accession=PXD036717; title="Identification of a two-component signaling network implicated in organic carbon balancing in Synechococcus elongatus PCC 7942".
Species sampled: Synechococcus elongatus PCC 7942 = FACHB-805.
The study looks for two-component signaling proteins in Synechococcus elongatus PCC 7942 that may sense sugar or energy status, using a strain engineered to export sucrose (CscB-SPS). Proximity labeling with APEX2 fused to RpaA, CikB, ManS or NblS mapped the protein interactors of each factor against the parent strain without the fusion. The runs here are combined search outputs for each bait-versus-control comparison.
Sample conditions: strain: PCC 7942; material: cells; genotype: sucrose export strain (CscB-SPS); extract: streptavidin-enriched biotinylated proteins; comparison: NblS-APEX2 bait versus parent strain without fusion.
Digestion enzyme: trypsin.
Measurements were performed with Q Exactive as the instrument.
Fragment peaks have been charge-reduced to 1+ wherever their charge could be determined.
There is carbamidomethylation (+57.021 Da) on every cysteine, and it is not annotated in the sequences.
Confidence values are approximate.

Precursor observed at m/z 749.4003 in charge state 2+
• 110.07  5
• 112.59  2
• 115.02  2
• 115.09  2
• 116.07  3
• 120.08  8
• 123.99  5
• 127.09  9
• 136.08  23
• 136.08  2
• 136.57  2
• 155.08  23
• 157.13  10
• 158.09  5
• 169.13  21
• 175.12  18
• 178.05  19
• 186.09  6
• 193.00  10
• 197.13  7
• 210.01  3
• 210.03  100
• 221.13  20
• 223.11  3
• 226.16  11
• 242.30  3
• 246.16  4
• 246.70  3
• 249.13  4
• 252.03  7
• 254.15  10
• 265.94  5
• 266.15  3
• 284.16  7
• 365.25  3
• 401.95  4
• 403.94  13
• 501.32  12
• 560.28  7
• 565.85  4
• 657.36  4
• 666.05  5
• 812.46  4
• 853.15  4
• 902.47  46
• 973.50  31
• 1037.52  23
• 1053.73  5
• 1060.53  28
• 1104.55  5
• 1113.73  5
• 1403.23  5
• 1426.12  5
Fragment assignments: 175.12 y1+ | 246.16 y2+ | 501.32 y5+ | 902.47 y9+ | 973.50 y10+ | 1060.53 y11+ | 158.09 y1-NH3+ | 157.13 a2+ | 254.15 internal GPV | 266.15 internal PVS-H2O | 284.16 internal PVS
Proposed sequence: ALGPVSAGQTDAAIAR [fairly confident, 90%]
Modifications: none; Theoretical neutral mass: 1496.7947 Da; Precursor error: -5.8 ppm; Explained intensity: 30%; Cleavages seen: 6 of 15; Neutral mass: 1496.786 Da; Residues the ladder does not order: A1-V5, G8-D11, A12-I14